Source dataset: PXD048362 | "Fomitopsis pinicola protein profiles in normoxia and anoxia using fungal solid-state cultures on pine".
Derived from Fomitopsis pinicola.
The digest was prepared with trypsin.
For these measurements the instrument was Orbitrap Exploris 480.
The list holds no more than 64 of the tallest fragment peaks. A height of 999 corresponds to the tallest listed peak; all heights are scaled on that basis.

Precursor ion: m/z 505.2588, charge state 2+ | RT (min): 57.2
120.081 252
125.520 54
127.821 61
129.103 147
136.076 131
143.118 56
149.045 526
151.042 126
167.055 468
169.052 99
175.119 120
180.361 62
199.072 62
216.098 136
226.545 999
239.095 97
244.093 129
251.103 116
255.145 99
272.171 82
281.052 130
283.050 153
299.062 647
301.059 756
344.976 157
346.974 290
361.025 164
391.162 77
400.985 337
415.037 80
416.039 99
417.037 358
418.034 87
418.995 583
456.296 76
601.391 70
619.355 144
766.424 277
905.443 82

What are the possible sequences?
NEFIFSPR
Chance of being right: 0.98

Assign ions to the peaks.
175.119  y1
272.171  y2
619.355  y5
766.424  y6
244.093  b2
391.162  b3
255.145  y2-NH3
216.098  a2
120.081  F immonium

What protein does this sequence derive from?
aspartyl aminopeptidase (DAEQUDRAFT_724122, A0A165S6C5, Daedalea quercina), residues 251 to 258; the same sequence is also encoded elsewhere (other genes: 1).

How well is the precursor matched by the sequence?
Referenced to the computed m/z of 505.2587, the error is +0.2 ppm.

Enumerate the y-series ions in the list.
y1, y2, y5 and y6.

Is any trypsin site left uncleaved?
None were missed.